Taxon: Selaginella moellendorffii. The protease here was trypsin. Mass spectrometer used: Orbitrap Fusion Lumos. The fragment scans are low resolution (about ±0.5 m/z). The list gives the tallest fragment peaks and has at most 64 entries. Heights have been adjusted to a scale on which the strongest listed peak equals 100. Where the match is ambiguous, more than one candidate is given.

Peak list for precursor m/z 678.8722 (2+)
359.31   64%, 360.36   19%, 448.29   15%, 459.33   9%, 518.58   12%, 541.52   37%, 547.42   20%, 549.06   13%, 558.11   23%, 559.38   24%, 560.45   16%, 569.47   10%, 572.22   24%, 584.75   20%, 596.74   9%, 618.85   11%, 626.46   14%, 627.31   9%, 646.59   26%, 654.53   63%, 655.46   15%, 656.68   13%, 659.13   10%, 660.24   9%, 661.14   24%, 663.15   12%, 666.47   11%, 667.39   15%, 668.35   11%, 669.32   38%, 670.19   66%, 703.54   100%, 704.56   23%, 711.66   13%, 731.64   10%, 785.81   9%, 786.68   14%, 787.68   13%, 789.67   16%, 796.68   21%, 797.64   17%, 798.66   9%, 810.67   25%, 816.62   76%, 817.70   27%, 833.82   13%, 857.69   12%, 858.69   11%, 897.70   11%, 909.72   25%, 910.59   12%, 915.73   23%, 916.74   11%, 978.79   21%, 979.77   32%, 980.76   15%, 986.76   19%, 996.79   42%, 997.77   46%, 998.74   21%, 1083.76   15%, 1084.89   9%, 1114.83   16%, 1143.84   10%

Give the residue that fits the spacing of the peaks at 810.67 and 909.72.
Difference 99.05, in line with valine (V) (residue mass 99.07).

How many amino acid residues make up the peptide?
Length: 13 residues.

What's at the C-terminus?
Lysine, K.

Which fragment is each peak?
703.54 y7; 816.62 y8; 670.19 precursor-18^2+; 654.53 b6; 541.52 b5; 817.70 y8 13C; 646.59 y6; 909.72 b9; 810.67 b8; 915.73 y9; 558.11 y11^2+; 704.56 y7 13C; 547.42 y5; 986.76 y10; 1114.83 y11; 448.29 y4; 655.46 b6 13C; 711.66 b7; 910.59 b9 13C; 916.74 y9 13C; 897.70 y9-18

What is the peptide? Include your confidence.
LEQAVLGVVEDGK [0.99]